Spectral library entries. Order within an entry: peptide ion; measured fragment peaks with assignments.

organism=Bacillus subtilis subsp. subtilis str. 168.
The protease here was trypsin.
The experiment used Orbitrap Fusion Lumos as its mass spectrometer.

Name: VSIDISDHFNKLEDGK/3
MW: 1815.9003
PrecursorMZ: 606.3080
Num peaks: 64
159.113 26 a2
173.128 9 int. SI-CO
176.997 6
178.281 75
187.107 28 b2
189.087 5
201.123 7 int. SI
204.134 17 y2
229.118 7 int. ID
239.094 5
259.134 6
282.181 11 b3-H2O
295.103 10
315.777 9
316.150 6 int. SID
319.161 7 y3
333.788 30
335.785 8
353.797 6
393.042 5
401.775 5
411.759 18
413.757 5
414.783 6
415.218 8 b4
416.779 6
419.785 14
421.783 6
429.770 17
431.768 7
448.204 5 y4
485.775 5
510.764 17
512.706 11
517.261 10
544.275 15 y9++
565.745 19
573.617 10
583.321 5
583.755 18
583.829 27
599.984 6
600.303 16 precursor-H2O+++
601.839 13
602.294 5
645.308 35 y11++
701.850 31 y12++
750.356 5 y13-H2O++
750.850 7 y13-NH3++
759.363 73 y13++
770.918 5
771.424 6
773.411 7
807.395 11 b14++
815.905 84 y14++
842.406 5
844.906 5
850.418 14 y15-H2O++
858.942 11
859.422 100 y15++
1016.713 5
1062.589 5
1075.584 5
1199.560 5
Est. probability: 0.99

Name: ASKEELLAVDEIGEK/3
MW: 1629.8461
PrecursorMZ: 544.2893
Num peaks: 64
129.102 15 y1-H2O
143.118 18 int. AV-CO
147.113 13 y1
148.074 6
148.091 11
148.097 10
148.104 14
148.110 10
148.123 27
148.130 13
148.135 12
148.142 9
148.148 7
159.546 7
171.113 11 int. AV
178.280 85
201.822 7
214.020 7
279.554 6
315.676 13
333.177 14 y3
343.737 7
357.290 7
363.918 8
372.218 8
383.045 6
386.216 18 b7++
395.204 17 y7++
398.206 6 b4-H2O
408.240 12
414.237 7
421.735 25 b8++
422.844 7
431.223 11
432.245 10
471.270 9 b9++
483.785 14
502.298 9
512.016 9
517.645 8
527.329 12
532.318 7
534.801 15 y10-H2O++
537.613 16
538.322 10
540.049 8
575.303 18 y5
628.375 13
658.341 44 b6
663.364 9
690.331 100 y6
705.378 28
729.379 14
771.426 27 b7
789.399 65 y7
791.294 12
811.378 17
812.330 7
814.466 8 a8
842.462 38 b8
860.436 60 y8
890.948 8
892.010 9
1269.386 8
Est. probability: 0.99